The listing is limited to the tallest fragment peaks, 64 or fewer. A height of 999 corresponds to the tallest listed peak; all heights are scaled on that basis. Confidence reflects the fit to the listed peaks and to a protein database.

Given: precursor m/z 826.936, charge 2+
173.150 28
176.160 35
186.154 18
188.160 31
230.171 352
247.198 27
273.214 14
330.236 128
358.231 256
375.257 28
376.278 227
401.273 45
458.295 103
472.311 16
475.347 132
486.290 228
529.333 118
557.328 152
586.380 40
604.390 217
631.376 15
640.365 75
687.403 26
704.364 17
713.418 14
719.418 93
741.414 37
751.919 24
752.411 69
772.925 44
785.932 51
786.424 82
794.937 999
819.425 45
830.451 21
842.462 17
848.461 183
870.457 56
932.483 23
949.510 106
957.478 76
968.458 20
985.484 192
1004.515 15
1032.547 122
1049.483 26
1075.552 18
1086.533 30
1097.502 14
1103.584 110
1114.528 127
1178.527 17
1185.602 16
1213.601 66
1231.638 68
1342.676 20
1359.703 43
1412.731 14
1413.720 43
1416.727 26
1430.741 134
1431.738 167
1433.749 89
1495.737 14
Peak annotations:
y1: 376.278
y2: 475.347
y3: 604.390
y4: 719.418
y5: 848.461
y6: 949.510
b1: 358.231
b2: 486.290
b3: 557.328
b4: 704.364
b7: 1049.483
b8: 1178.527
y3-H2O: 586.380
y5-H2O: 830.451
y6-NH3: 932.483
y7-CH4SO: 1032.547
y8-CH4SO: 1103.584
y9-CH4SO: 1231.638
b4-CH4SO: 640.365
b5-CH4SO: 741.414
b6-CH4SO: 870.457
b7-CH4SO: 985.484
b8-CH4SO: 1114.528
b9-CH4SO: 1213.601
a1: 330.236
a2: 458.295
a3: 529.333
precursor-CH4SO++: 794.937
tag ion: 230.171
Candidates:
1) (tmt)-QQAM(ox)TEDEVK(tmt) - firm, 99%
Calculated mass: 1651.8493 Da; Bond coverage: 9 of 9; Protein: peptidylprolyl isomerase (Dhaf_0132, B8FZB8); Protein's organism: Desulfitobacterium hafniense; Measured neutral mass: 1651.857 Da; Residues the ladder does not order: none

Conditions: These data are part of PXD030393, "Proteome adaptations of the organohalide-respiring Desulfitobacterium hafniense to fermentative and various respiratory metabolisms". The material is from Desulfitobacterium hafniense DCB-2. Recorded for this sample: strain: DCB-2; material: cells; extract: OFF-Gel peptide fraction; fraction: 01. Peptides were generated by digestion with trypsin. Which instrument and fragmentation? Orbitrap Fusion Lumos and HCD.